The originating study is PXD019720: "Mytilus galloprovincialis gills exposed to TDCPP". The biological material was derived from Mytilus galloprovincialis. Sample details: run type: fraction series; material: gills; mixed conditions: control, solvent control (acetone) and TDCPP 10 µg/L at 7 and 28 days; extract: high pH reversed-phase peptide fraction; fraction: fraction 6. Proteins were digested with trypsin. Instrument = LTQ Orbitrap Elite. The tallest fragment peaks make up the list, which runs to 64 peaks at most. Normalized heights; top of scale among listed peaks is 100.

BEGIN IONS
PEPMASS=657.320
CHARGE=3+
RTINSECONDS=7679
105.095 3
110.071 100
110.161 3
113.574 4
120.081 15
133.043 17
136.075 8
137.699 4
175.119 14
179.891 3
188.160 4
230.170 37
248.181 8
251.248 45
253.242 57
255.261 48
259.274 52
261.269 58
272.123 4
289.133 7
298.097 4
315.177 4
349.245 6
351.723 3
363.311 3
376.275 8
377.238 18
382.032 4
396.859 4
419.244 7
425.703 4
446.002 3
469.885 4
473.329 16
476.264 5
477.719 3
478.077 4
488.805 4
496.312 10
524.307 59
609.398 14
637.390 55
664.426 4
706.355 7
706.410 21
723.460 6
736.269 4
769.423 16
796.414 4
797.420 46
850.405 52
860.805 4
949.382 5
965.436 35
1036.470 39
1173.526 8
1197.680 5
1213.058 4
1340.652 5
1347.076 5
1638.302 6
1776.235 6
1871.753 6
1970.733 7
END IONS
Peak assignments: 175.119 y1 +R, 419.244 y3 +LM, 706.355 y6 +GTE, 850.405 y8 +GS, 425.703 y8^2, 965.436 y9 +D, 1036.470 y10 +A, 1173.526 y11 +H, 377.238 b1 +(+229.16)-F, 524.307 b2 +F, 637.390 b3 +I, 797.420 b4 +C(+57.02), 289.133 y2-NH3, 349.245 a1, 496.312 a2, 609.398 a3, 769.423 a4, 298.097 int C(+57.02)H, 110.071 immonium H, 120.081 immonium F, 133.043 immonium C(cam), 230.170 tag ion
Proposed sequence: (+229.16)-FFIC(+57.02)HADGSGTELMR
Confidence: 99%
Also possible: n/a
Modifications: a TMT 6/10/11-plex tag on the N-terminus and carbamidomethylation on C4 | Formula: C83[13C]4H133N22[15N]O25S2 | Monoisotopic mass: 1968.9389 Da | Bonds covered: 10 of 14 | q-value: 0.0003 | From protein: Sperm-associated antigen 17 (MGAL_10B059837, A0A8B6EU46) | Protein positions: 1647-1661 | Organism: Mytilus galloprovincialis | Precursor neutral mass: 1968.938 Da | Residues whose order the peaks leave open: G8-S9, G10-E12, L13-M14